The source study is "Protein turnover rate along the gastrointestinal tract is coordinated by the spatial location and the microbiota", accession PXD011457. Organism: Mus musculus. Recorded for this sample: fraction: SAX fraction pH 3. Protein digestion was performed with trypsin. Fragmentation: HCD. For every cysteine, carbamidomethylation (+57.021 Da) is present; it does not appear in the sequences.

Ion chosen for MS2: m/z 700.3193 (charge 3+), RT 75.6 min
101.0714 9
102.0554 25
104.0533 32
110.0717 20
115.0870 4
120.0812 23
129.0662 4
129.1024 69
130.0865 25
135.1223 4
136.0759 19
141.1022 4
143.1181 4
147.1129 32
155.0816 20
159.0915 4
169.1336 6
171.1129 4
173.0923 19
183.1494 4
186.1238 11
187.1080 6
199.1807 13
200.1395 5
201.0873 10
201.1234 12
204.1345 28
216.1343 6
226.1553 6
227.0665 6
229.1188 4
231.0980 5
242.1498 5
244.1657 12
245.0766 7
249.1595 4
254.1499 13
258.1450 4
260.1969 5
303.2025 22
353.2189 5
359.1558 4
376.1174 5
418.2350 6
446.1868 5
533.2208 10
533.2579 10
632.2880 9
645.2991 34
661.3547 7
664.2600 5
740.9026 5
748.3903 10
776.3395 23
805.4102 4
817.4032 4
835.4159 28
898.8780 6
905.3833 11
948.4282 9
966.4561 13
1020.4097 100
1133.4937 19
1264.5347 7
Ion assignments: [(147.1129, "y1 +K"), (204.1345, "y2 +G"), (303.2025, "y3 +V"), (533.2579, "y5 +DD"), (661.3547, "y6 +K"), (748.3903, "y7 +S"), (835.4159, "y8 +S"), (966.4561, "y9 +M"), (645.2991, "b5"), (776.3395, "b6 +M"), (905.3833, "b7 +E"), (1020.4097, "b8 +D"), (1133.4937, "b9 +L"), (1264.5347, "b10 +M"), (898.8780, "b15^2"), (129.1024, "y1-H2O"), (130.0865, "y1-NH3"), (186.1238, "y2-H2O"), (187.1080, "y2-NH3"), (817.4032, "y8-H2O"), (201.1234, "internal DL-CO"), (216.1343, "internal SK"), (227.0665, "internal ED-H2O"), (229.1188, "internal DL"), (231.0980, "internal TE"), (245.0766, "internal ED"), (359.1558, "internal KDD"), (376.1174, "internal MED"), (446.1868, "internal SKDD"), (101.0714, "immonium Q"), (102.0554, "immonium E"), (104.0533, "immonium M"), (120.0812, "immonium F")]
Assignment: [-17.0265]-QFRTEMEDLMSSKDDVGK (99%)
Molecular formula: C87H139N23O33S2 | Calculated monoisotopic mass: 2097.9347 Da | Backbone bonds with an ion: 12 of 17 | Neutral mass: 2097.936 Da